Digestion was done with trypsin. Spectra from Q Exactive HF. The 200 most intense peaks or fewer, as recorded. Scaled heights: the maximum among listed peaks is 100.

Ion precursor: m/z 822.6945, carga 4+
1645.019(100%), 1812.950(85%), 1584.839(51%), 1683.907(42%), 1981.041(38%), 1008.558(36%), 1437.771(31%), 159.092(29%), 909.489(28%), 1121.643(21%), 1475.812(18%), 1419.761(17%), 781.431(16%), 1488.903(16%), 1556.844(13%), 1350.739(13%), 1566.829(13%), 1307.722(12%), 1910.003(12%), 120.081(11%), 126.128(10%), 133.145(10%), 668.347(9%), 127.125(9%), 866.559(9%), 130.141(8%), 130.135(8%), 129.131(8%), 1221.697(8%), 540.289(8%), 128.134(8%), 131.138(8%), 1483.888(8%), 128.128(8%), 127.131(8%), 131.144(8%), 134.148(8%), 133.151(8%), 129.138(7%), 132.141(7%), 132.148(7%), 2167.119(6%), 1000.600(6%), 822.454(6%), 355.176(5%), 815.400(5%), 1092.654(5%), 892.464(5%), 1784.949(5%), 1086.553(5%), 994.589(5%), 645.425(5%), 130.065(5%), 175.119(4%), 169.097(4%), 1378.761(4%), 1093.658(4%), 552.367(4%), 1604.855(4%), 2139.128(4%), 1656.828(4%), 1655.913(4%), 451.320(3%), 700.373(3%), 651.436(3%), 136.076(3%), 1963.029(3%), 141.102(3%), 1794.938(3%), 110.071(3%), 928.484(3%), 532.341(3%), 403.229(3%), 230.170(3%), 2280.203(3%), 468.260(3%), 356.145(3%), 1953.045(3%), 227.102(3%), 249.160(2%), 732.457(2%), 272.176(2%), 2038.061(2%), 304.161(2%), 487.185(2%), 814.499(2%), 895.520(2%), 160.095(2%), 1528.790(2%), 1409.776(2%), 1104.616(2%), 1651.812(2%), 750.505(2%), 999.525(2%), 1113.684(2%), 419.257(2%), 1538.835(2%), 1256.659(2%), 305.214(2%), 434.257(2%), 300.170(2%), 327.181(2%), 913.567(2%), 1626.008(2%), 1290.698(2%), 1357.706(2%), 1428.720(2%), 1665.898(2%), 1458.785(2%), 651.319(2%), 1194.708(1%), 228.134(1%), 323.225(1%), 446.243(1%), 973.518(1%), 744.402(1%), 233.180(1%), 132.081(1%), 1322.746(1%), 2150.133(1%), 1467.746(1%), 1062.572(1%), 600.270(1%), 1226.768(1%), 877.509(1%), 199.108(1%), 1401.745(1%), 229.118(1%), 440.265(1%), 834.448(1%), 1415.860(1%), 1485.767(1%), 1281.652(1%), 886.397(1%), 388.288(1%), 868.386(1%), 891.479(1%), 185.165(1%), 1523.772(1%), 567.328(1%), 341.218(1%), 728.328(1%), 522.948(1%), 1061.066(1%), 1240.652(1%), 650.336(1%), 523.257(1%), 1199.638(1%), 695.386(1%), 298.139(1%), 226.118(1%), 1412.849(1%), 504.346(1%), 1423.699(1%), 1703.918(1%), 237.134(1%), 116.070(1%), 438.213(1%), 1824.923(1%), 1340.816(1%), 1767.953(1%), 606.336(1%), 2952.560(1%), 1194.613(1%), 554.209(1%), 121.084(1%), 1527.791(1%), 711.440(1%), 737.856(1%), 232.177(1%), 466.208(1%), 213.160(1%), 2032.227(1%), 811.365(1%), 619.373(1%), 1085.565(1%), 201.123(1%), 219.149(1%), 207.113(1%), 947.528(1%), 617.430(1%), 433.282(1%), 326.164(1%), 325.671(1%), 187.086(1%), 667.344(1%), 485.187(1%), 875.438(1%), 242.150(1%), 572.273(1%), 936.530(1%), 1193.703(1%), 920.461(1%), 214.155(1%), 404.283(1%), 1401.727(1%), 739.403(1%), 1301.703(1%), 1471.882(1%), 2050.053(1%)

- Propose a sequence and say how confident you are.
  1. (tmtpro)-EK(tmtpro)PEEESFVEPAWLVQLQHVER (prob. 0.99)

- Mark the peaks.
  1812.950 → b10
1584.839 → b8
1683.907 → b9
1981.041 → b12
1008.558 → y8
1437.771 → b7
159.092 → imm(W)
909.489 → y7
1121.643 → y9
1475.812 → y12
1419.761 → b7-H2O
781.431 → y6
1556.844 → a8
1350.739 → b6
1566.829 → b8-H2O
1307.722 → y10
1910.003 → b11
120.081 → imm(F)
126.128 → reporter
133.145 → reporter
668.347 → y5
127.125 → reporter
866.559 → b2
130.141 → reporter
130.135 → reporter
129.131 → reporter
1221.697 → b5
540.289 → y4
128.134 → reporter
131.138 → reporter
128.128 → reporter
127.131 → reporter
131.144 → reporter
134.148 → reporter
133.151 → reporter
129.138 → reporter
132.141 → reporter
132.148 → reporter
2167.119 → b13
355.176 → int PAW
1092.654 → b4
892.464 → y7-NH3
1784.949 → a10
175.119 → y1
169.097 → int PA
1378.761 → y11
1093.658 → b4 isotope
1604.855 → y13
2139.128 → a13
1655.913 → a9
1963.029 → b12-H2O
141.102 → int PA-CO
1794.938 → b10-H2O
110.071 → imm(H)
403.229 → y3
2280.203 → b14
468.260 → int PAWL
356.145 → int PEE
1953.045 → a12
227.102 → int PE
272.176 → int WL-CO
304.161 → y2
160.095 → imm(W) isotope
1409.776 → a7
1104.616 → y9-NH3
305.214 → cleaved tag
434.257 → b1
300.170 → int WL
1290.698 → y10-NH3
1665.898 → b9-H2O
1458.785 → y12-NH3
651.319 → y5-NH3
228.134 → int VQ
446.243 → y7-H2O++
1322.746 → a6
199.108 → int PE-CO
229.118 → int VE
891.479 → y7-H2O
185.165 → int LV-CO
567.328 → int PAWLV
341.218 → int LVQ
650.336 → y5-H2O
523.257 → y4-NH3
695.386 → int PAWLVQ
298.139 → int EPA
1703.918 → y14
237.134 → int HV
121.084 → imm(F) isotope
213.160 → int LV
201.123 → int VE-CO
326.164 → y5-NH3++
325.671 → y5-H2O++
485.187 → int PEEE
242.150 → int QL
1193.703 → a5
214.155 → int QL-CO
1301.703 → b17-H2O++
2050.053 → y17-NH3